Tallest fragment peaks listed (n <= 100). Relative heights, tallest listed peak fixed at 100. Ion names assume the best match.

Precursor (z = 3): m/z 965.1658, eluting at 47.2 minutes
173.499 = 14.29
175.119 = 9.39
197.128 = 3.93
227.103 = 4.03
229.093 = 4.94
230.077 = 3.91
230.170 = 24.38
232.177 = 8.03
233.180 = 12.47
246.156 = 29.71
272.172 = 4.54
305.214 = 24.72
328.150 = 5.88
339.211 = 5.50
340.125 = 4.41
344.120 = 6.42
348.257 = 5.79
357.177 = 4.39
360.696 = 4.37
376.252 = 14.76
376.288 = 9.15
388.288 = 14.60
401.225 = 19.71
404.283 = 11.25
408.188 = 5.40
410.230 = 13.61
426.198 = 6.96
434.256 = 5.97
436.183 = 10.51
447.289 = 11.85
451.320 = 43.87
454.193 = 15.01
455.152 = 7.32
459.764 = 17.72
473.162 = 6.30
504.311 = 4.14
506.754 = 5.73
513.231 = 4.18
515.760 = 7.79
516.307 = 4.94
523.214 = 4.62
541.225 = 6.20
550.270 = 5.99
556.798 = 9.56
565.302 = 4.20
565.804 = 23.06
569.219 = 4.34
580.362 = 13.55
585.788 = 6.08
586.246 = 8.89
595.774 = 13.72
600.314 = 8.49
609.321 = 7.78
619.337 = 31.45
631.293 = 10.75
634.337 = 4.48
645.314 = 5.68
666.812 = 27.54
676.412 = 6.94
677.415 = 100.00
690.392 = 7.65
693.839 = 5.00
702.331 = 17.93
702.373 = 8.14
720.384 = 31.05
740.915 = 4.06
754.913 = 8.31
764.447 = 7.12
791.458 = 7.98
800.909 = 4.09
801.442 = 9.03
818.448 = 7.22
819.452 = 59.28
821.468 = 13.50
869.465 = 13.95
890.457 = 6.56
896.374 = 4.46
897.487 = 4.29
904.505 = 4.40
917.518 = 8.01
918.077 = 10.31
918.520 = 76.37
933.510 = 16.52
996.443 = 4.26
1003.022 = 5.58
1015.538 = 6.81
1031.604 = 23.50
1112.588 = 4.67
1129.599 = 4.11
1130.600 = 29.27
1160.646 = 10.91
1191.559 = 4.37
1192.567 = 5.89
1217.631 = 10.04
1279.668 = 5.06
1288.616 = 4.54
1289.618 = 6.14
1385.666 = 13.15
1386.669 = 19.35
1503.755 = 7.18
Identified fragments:
- 175.119: y1
- 246.156: y2
- 896.374: y7
- 1191.559: y10
- 1288.616: y11
- 1385.666: y12
- 404.283: b1
- 890.457: b5
- 690.392: b7^2+
- 754.913: b8^2+
- 1129.599: b15-NH3^2+
- 376.288: a1
- 305.214: whole tag
- 1192.567: y10 M+1
- 1289.618: y11 M+1
- 1386.669: y12 M+1
Plausible peptides: {"(tmtpro)-VQENDGK(tmtpro)EPPPVVNYEEDAR": 0.90}
Chemical formula: C113[13C]14H199N29[15N]4O43
Precursor mass error: +0.2 ppm
Intensity explained: 14%
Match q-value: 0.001
Measured neutral mass: 2892.476 Da
Residues the ladder does not order: Q2-D5, G6-K7, P11-V13, N14-D18

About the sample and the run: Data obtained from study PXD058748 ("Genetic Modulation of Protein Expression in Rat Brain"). The specimen is from Rattus norvegicus. Conditions of this sample: material: whole brain. Digestion enzyme: trypsin. Recorded with HCD fragmentation (instrument: Orbitrap Fusion).